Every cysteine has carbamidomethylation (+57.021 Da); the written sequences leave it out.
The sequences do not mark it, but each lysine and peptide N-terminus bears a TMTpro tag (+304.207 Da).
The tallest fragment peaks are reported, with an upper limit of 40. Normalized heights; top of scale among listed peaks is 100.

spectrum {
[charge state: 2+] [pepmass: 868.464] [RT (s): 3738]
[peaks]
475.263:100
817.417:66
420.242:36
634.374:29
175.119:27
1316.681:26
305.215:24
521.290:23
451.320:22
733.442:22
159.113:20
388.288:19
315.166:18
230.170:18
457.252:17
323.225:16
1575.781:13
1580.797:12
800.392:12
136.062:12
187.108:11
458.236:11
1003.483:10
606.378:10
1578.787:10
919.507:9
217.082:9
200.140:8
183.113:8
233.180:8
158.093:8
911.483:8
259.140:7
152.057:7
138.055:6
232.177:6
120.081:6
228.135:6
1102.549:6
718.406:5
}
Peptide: DTLVAN(deam)NLDQATR
Conf.: 99%
PTMs: deamidation on N6
Formula: C66[13C]7H123N19[15N]2O27
Calculated mass: 1734.9073 Da
Share of listed intensity explained: 66%
Protein: Structural maintenance of chromosomes protein 4 (Smc4, Q8CG47)
Species: Mus musculus
Order taken from the database: A5-N6, N7-D9, Q10-T12
Explained peaks: 175.119 -> y1 +R; 475.263 -> y4 +QAT; 817.417 -> y7 +NLD; 1003.483 -> y9 +AN(deam); 1102.549 -> y10 +V; 1316.681 -> y12 +TL; 420.242 -> b1 +D; 521.290 -> b2 +T; 634.374 -> b3 +L; 733.442 -> b4 +V; 919.507 -> b6 +AN(deam); 158.093 -> y1-17; 259.140 -> y2-17; 457.252 -> y4-18; 458.236 -> y4-17; 800.392 -> y7-17; 606.378 -> a3; 200.140 -> internal-NL-28; 228.135 -> internal-NL; 305.215 -> cleaved tag

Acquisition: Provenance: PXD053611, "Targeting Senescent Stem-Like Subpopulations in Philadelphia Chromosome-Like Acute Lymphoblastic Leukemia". Species sampled: Mus musculus. Cells were lysed, digested, desalted and labelled with TMT16, then pooled. The pool was separated by high-pH HPLC into 40 fractions concatenated to 20. Phosphopeptides were enriched with TiO2 and analysed on a Q Exactive HF. The sample: run type: fraction series; material: leukemia cells from xenograft; health: CRLF2-rearranged Ph-like B-cell acute lymphoblastic leukemia; treatment: ruxolitinib in vivo; extract: TiO2 phosphopeptide enrichment; mixed channels: ruxolitinib 0, 3, 7, 28, 56 days in two xenograft models; fraction: 20. Cleavage enzyme: trypsin. Acquisition details: instrument Q Exactive HF, fragmentation HCD.